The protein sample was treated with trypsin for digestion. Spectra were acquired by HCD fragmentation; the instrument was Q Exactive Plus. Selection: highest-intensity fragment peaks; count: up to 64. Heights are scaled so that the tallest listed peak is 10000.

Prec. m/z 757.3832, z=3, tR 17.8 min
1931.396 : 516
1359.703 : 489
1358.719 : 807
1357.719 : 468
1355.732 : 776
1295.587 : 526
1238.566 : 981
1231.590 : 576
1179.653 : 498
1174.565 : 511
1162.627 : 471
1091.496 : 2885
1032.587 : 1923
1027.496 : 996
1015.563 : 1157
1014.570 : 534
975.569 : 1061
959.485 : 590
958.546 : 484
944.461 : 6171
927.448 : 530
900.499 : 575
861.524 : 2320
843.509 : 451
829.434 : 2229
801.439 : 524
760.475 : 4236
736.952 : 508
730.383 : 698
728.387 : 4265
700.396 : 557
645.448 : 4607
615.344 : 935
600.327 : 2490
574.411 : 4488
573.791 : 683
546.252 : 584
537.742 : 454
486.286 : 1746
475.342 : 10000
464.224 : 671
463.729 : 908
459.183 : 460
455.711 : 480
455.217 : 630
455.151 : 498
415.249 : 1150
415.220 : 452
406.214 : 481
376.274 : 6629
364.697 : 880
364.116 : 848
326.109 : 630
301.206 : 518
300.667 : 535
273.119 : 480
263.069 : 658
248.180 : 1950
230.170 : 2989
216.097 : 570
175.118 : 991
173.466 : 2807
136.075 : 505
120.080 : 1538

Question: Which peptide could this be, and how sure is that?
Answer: [+229.1629]-ANANQTDM[+15.9949]FGNTDAVVK[+229.1629] (99%)

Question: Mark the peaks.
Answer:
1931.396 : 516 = n/a
1359.703 : 489 = n/a
1358.719 : 807 = n/a
1357.719 : 468 = n/a
1355.732 : 776 = n/a
1295.587 : 526 = b10
1238.566 : 981 = b9
1231.590 : 576 = b10-CH4SO
1179.653 : 498 = y9
1174.565 : 511 = b9-CH4SO
1162.627 : 471 = y9-NH3
1091.496 : 2885 = b8
1032.587 : 1923 = y8
1027.496 : 996 = b8-CH4SO
1015.563 : 1157 = y8-NH3
1014.570 : 534 = y8-H2O
975.569 : 1061 = y7
959.485 : 590 = n/a
958.546 : 484 = y7-NH3
944.461 : 6171 = b7
927.448 : 530 = n/a
900.499 : 575 = n/a
861.524 : 2320 = y6
843.509 : 451 = y6-H2O
829.434 : 2229 = b6
801.439 : 524 = a6
760.475 : 4236 = y5
736.952 : 508 = n/a
730.383 : 698 = n/a
728.387 : 4265 = b5
700.396 : 557 = a5
645.448 : 4607 = y4
615.344 : 935 = n/a
600.327 : 2490 = b4
574.411 : 4488 = y3
573.791 : 683 = n/a
546.252 : 584 = n/a
537.742 : 454 = n/a
486.286 : 1746 = b3
475.342 : 10000 = y2
464.224 : 671 = n/a
463.729 : 908 = n/a
459.183 : 460 = int NQTD
455.711 : 480 = n/a
455.217 : 630 = n/a
455.151 : 498 = n/a
415.249 : 1150 = b2
415.220 : 452 = n/a
406.214 : 481 = n/a
376.274 : 6629 = y1
364.697 : 880 = n/a
364.116 : 848 = int TDM[+15.9949]
326.109 : 630 = n/a
301.206 : 518 = b1
300.667 : 535 = n/a
273.119 : 480 = int GNT
263.069 : 658 = int DM[+15.9949]
248.180 : 1950 = n/a
230.170 : 2989 = cleaved tag
216.097 : 570 = int NT
175.118 : 991 = n/a
173.466 : 2807 = n/a
136.075 : 505 = n/a
120.080 : 1538 = immonium F

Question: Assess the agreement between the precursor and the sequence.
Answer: The m/z calculates to 757.3878, so the error is -6.0 ppm.